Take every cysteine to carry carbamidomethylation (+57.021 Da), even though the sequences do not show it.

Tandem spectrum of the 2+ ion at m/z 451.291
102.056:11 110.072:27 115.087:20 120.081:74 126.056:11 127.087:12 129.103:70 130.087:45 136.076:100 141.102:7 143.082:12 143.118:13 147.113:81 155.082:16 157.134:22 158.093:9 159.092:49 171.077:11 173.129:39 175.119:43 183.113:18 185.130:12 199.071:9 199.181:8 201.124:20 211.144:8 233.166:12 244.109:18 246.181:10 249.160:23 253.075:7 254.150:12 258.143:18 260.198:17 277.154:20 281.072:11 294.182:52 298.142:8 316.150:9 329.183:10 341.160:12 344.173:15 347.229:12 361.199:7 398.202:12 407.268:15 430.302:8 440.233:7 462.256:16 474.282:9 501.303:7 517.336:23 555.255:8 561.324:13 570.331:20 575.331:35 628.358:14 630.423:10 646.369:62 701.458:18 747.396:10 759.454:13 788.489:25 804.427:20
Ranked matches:
1) ISAISGLLK: 0.99
Modifications: none
Molecular formula: C41H76N10O12
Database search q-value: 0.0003
Source protein: SIL1 (NCU00968, V5IR97)
Precursor neutral mass: 900.567 Da
Order not shown by the fragments: G6-L7
Fragment matches: 129.103 -> y(1)-H2O; 130.087 -> y(1)-NH3; 147.113 -> y(1); 173.129 -> a(2); 183.113 -> b(2)-H2O; 201.124 -> b(2); 254.150 -> b(3)-H2O; 260.198 -> y(2); 329.183 -> int AISG; 430.302 -> y(4); 517.336 -> y(5); 630.423 -> y(6); 701.458 -> y(7); 788.489 -> y(8)

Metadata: The sample derives from Neurospora crassa. Recorded for this sample: strain: FGSC 2489; genotype: wild type; medium: Vogel's salts, pre-grown on 2% sucrose; treatment: cellobiose; dose: 0.5%; time: 2 minute. Digestion: trypsin. Mass spectrometer: Q Exactive.